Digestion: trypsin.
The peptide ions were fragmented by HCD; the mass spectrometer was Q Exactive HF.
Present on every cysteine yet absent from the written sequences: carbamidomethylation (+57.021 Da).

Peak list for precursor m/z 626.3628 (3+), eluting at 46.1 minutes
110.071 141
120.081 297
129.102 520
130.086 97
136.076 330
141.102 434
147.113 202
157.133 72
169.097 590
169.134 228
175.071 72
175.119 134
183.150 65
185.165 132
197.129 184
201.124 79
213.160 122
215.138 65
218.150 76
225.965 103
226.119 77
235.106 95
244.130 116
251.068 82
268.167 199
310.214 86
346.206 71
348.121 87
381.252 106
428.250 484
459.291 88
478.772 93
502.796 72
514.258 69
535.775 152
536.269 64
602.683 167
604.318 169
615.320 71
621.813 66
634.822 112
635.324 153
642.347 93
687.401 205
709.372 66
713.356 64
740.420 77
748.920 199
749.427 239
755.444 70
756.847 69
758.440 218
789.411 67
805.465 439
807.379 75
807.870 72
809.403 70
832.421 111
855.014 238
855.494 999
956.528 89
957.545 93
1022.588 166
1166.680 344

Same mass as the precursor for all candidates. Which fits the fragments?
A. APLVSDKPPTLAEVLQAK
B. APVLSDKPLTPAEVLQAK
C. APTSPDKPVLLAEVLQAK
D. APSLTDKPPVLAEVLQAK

Candidate B: APVLSDKPLTPAEVLQAK.

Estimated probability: 99%
Matched peaks: {"855.494": "y(8)+", "169.097": "b(2)+", "129.102": "y(1)-H2O+", "428.250": "y(8)++", "805.465": "y(15)++", "141.102": "a(2)+", "1166.680": "y(11)+", "749.427": "y(14)++ iso1", "169.134": "internal PV-CO", "758.440": "y(7)+", "687.401": "y(6)+", "147.113": "y(1)+", "748.920": "y(14)++", "268.167": "b(3)+", "197.129": "internal PV", "602.683": "y(17)+++", "1022.588": "b(10)+", "185.165": "internal VL-CO", "213.160": "internal VL", "244.130": "internal DK", "381.252": "b(4)+", "130.086": "y(1)-NH3+", "478.772": "y(9)++", "956.528": "y(9)+", "459.291": "y(4)+", "310.214": "internal PVL", "201.124": "y(2)-NH3+", "740.420": "y(7)-H2O+", "218.150": "y(2)+", "502.796": "b(10)-H2O++", "346.206": "y(3)+", "215.138": "internal LT"}